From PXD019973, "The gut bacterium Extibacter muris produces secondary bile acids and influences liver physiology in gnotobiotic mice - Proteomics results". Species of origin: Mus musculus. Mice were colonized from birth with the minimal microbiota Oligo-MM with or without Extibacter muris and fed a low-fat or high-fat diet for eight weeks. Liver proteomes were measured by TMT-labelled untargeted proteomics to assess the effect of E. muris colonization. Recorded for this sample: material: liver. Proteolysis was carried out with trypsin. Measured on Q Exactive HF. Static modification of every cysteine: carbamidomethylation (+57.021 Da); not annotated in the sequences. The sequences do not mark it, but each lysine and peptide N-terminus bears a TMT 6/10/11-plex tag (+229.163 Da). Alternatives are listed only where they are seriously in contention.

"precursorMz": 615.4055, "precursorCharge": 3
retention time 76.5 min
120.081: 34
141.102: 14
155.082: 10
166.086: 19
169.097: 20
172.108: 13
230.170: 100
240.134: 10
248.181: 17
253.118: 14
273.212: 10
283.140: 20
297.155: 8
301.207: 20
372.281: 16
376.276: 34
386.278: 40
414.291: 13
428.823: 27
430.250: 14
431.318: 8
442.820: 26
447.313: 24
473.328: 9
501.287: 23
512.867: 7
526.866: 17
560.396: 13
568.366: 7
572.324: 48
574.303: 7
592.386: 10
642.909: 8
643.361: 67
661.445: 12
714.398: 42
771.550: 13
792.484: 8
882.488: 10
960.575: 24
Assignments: 230.170 (tag ion) | 273.212 (a1) | 301.207 (b1) | 376.276 (y1) | 386.278 (b3++) | 414.291 (b2) | 442.820 (b4++) | 447.313 (y2) | 526.866 (b6++) | 560.396 (y3) | 592.386 (b7++) | 642.909 (b8++) | 661.445 (y4) | 771.550 (b3) | 792.484 (y5) | 960.575 (y7)
Best hit: ALKIPAMTIAK (confidence 99%)
Mods: only the fixed ones
Molecular formula: C77[13C]12H157N16[15N]3O19S
Cleavages seen: 9 of 10
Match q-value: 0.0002
From protein: 60 kDa heat shock protein, mitochondrial (Hspd1, P63038)
Protein positions: 471-481
Organism: Mus musculus
Neutral mass: 1843.195 Da
Order not fixed by the main ion series: P5-A6